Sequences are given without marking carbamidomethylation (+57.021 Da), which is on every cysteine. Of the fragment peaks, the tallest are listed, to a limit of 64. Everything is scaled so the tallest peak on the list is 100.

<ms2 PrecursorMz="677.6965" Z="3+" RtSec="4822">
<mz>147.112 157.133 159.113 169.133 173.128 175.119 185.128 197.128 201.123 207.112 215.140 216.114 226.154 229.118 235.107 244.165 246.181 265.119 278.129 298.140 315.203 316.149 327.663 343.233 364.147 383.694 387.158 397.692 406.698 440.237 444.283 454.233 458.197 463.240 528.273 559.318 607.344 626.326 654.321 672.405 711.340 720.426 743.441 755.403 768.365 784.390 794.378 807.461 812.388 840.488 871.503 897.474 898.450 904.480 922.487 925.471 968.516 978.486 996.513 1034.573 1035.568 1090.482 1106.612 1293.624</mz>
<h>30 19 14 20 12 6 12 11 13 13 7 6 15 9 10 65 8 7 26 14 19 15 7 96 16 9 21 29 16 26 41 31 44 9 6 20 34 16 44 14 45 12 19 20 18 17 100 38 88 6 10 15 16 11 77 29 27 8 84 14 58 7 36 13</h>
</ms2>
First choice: RDDAPVGTLAIDSIYTPVK
Match confidence: near certain
Monoisotopic mass: 2030.0684 Da
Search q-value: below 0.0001
Protein match: DNA-directed RNA polymerase subunit alpha (rpoA, Q8DS36)
Position in protein: 154-172
Organism: Streptococcus mutans
Observed mass: 2030.068 Da
Matched peaks: 147.112 y1, 157.133 int LA-CO, 169.133 int PV-CO, 173.128 int SI-CO, 185.128 int LA, 197.128 int PV, 201.123 int SI, 215.140 int TL, 229.118 int ID, 246.181 y2, 265.119 int YT, 278.129 b5(2+), 298.140 int IDS-H2O, 316.149 int IDS, 327.663 b6(2+), 343.233 y3, 387.158 b3, 397.692 b8-H2O(2+), 406.698 b8(2+), 444.283 y4, 454.233 b9-H2O(2+), 458.197 b4, 463.240 b9(2+), 607.344 y5, 626.326 a6, 654.321 b6, 711.340 b7, 720.426 y6, 784.390 a8, 794.378 b8-H2O, 807.461 y7, 812.388 b8, 897.474 a9, 904.480 y8-H2O, 922.487 y8, 925.471 b9, 968.516 a10, 996.513 b10, 1035.568 y9, 1106.612 y10

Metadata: The analysed material came from Streptococcus mutans serotype C. The sample: material: cytoplasmic membrane; medium: Terleckyj defined medium; genotype: srtA deletion. Proteins were digested with trypsin. These spectra were measured on Q Exactive HF.